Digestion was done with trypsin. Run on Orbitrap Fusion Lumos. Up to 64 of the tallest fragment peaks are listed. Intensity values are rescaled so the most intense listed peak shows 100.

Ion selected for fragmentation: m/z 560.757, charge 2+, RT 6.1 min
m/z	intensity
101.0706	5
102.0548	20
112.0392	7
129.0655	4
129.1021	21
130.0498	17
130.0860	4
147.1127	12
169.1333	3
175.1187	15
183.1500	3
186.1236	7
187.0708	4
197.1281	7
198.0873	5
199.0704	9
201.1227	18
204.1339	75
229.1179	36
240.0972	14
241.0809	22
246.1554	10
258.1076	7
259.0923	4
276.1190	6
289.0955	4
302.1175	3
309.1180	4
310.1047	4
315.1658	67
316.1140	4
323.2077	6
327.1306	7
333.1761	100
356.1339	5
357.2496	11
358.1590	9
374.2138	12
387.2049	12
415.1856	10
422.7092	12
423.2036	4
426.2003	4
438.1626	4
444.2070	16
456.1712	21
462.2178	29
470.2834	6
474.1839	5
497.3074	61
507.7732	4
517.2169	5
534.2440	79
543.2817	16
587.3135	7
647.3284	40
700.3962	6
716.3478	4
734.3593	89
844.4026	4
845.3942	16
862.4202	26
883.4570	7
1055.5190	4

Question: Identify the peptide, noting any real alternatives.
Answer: (ac)-SEQSIC(cam)QAR
Posterior probability: 99%

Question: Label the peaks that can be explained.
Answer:
175.12: y_1
246.16: y_2
374.21: y_3
534.24: y_4
647.33: y_5
734.36: y_6
862.42: y_7
130.05: b_1
259.09: b_2
474.18: b_4
517.22: y_4-NH3
716.35: y_6-H2O
844.40: y_7-H2O
845.39: y_7-NH3
422.71: y_7-H2O++
423.20: y_7-NH3++
241.08: b_2-H2O
456.17: b_4-H2O
102.05: a_1
101.07: imm(Q)

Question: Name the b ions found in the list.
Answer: b1, b2 and b4.

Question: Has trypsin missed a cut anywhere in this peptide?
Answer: None.